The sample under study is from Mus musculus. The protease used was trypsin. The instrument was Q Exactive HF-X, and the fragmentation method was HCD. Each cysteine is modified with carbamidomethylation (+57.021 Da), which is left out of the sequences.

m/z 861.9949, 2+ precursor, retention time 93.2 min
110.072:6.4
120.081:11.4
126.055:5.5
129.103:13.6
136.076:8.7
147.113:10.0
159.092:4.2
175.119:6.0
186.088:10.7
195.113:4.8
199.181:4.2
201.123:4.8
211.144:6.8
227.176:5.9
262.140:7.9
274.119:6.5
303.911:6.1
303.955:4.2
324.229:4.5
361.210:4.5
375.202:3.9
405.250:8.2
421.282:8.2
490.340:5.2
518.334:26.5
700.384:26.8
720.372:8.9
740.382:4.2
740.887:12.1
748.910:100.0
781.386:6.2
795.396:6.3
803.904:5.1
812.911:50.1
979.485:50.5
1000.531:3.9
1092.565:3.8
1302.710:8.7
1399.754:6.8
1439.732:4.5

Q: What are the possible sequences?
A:
#1 ILPPPLIPTPPPDEAR, 99%

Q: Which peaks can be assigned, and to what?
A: y1+ +R 175.119, y3+ +EA 375.202, y7+ 781.386, y9+ +PT 979.485, y10+ +I 1092.565, y12+ +PL 1302.710, y13+ +P 1399.754, y13++ 700.384, y14++ +P 748.910, b2+ +IL 227.176, b3+ +P 324.229, b4+ +P 421.282, b5+ +P 518.334, a2+ 199.181, a5+ 490.340, PP internal 195.113, LP internal 211.144, LPPP internal 405.250

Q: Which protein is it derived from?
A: Sorting nexin-15 (Snx15, Q91WE1), residues 140 to 155.

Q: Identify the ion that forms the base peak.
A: Peak at m/z 748.910, assigned y14++: the last 14 residues (PPPLIPTPPPDEAR), charge 2+.

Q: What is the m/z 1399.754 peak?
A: That peak, m/z 1399.754, is y13+: the last 13 residues (PPLIPTPPPDEAR), charge 1+.